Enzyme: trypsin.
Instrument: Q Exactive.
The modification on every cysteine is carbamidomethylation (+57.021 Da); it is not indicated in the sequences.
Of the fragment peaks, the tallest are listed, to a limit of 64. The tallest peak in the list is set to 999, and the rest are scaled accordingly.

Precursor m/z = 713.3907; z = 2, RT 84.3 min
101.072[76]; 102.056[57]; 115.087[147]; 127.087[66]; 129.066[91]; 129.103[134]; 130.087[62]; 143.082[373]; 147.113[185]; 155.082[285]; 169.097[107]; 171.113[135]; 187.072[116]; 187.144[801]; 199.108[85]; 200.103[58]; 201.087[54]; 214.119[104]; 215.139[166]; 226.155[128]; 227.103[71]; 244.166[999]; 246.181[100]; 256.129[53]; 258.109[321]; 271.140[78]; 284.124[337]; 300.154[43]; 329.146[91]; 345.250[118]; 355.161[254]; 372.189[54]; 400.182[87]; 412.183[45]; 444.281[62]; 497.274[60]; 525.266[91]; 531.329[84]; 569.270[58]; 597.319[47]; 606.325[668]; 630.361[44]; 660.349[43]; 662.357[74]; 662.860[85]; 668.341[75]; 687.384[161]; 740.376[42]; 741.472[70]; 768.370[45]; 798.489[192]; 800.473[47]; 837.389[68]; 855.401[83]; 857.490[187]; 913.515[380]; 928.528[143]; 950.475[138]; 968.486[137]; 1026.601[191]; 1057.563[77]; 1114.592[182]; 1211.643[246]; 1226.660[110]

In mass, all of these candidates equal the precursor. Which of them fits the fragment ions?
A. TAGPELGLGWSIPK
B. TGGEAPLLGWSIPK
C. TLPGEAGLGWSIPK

C fits best. Match counts for b and y ions: 8 for A, 7 for B and 13 for C.

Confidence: confident
Labelled peaks:
101.072: internal-AG-CO
102.056: imm. E
127.087: internal-PG-CO
129.066: internal-AG
129.103: y1-H2O
130.087: y1-NH3
147.113: y1
155.082: internal-PG
171.113: internal-GL
187.072: internal-GE
187.144: a2
201.087: internal-EA
215.139: b2
226.155: y2-H2O
244.166: y2
258.109: internal-GEA
284.124: internal-PGE
355.161: internal-PGEA
412.183: internal-PGEAG
444.281: y4
525.266: internal-PGEAGL
597.319: y12-H2O 2+
606.325: y12 2+
630.361: y5
687.384: y6
800.473: y7
857.490: y8
928.528: y9
1057.563: y10
1114.592: y11
1211.643: y12